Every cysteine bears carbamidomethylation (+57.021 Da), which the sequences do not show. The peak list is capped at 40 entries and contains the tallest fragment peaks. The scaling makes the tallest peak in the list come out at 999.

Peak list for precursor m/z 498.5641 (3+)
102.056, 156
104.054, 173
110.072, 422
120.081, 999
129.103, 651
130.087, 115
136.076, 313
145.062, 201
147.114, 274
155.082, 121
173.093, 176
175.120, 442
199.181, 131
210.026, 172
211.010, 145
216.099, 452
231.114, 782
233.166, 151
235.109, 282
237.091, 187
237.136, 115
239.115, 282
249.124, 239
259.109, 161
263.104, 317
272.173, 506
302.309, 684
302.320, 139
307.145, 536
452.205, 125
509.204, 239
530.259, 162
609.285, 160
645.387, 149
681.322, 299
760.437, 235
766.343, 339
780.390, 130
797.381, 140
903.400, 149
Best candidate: EFSQVHGSISDCK
Reliability: 99%
Chemical formula: C62H96N18O23S
Theoretical neutral mass: 1492.6616 Da
Error: +5.9 ppm
Matched intensity: 40%
Bond coverage: 6 of 12
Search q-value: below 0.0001
Taxon: Bos taurus
Observed mass: 1492.670 Da
Peak labels: a1 = 102.056, H immonium = 110.072, F immonium = 120.081, y1-H2O = 129.103, y1-NH3 = 130.087, y1 = 147.114, a2 = 249.124, b2-H2O = 259.109, y2 = 307.145, y8++ = 452.205, y4 = 509.204, y11++ = 609.285, y7 = 766.343, y8 = 903.400

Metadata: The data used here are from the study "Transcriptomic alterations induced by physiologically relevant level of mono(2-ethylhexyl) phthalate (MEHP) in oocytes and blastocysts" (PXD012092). Origin (species): Bos taurus. Conditions of this sample: material: in vitro matured oocytes (pool of 200). The protein sample was treated with trypsin for digestion. Instrument: Q Exactive.